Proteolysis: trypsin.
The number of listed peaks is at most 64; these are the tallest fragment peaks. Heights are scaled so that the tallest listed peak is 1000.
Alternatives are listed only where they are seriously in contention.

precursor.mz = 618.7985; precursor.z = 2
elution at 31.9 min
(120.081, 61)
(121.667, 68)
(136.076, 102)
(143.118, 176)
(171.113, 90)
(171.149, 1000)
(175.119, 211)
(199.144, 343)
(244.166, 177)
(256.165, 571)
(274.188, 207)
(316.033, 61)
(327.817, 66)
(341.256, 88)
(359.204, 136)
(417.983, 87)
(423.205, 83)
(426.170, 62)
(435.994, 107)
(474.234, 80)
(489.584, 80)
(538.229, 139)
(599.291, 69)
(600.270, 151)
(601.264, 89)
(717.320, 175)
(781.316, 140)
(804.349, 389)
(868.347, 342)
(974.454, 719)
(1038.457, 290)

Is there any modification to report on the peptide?
Yes. Modification list: oxidation on M9.

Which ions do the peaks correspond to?
  175.12 y1 +R
  423.21 y3 +M[Oxidation]T
  538.23 y4 +D
  781.32 y6 +NE
  868.35 y7 +S
  1038.46 y9 +GL
  199.14 b2 +VV
  256.17 b3 +G
  359.20 y3-CH4SO
  474.23 y4-CH4SO
  717.32 y6-CH4SO
  804.35 y7-CH4SO
  426.17 y7-NH3(2+)
  974.45 y9-CH4SO
  171.15 a2
  143.12 int GL-CO
  171.11 int GL

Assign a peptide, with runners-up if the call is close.
- VVGLSNEDM[Oxidation]TR | 99%

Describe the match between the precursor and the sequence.
The m/z calculates to 618.7981, so the error is +0.7 ppm.